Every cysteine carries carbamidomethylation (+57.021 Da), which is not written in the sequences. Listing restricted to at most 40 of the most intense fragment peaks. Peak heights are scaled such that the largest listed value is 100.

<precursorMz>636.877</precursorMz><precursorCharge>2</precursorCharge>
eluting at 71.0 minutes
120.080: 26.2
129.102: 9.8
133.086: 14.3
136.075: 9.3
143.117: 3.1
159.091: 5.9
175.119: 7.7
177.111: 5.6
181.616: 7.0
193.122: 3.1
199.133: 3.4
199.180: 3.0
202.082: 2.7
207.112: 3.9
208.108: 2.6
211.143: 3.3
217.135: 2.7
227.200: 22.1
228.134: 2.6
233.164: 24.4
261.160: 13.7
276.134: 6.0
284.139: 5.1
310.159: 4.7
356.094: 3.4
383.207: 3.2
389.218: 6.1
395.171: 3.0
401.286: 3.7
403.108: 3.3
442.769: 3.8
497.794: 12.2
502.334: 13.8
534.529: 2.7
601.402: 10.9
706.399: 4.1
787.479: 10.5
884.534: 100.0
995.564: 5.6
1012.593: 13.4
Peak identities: 884.534: y7, 120.080: imm F, 233.164: a2, 502.334: y4, 261.160: b2, 1012.593: y8, 497.794: y8-H2O(2+), 601.402: y5, 787.479: y6, 175.119: y1, 389.218: b3, 276.134: internal FQ, 159.091: imm W, 995.564: y8-NH3, 284.139: internal PW, 442.769: y7(2+), 401.286: y3, 383.207: internal PWV
Sequence: LFQPWVTLLR
Conf.: 99%
Mods: none
Elemental formula: C63H97N15O13
Monoisotopic mass: 1271.7390 Da
Explained intensity: 69%
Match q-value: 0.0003
Taxon: Drosophila melanogaster
Residues the ladder does not order: L1-F2

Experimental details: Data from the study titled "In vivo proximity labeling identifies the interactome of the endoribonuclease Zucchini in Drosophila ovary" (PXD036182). This sample is of Drosophila melanogaster origin. The sample: material: ovary; extract: streptavidin-enriched biotinylated peptides. The protease used was trypsin. Fragmentation: HCD; instrument: Orbitrap Eclipse.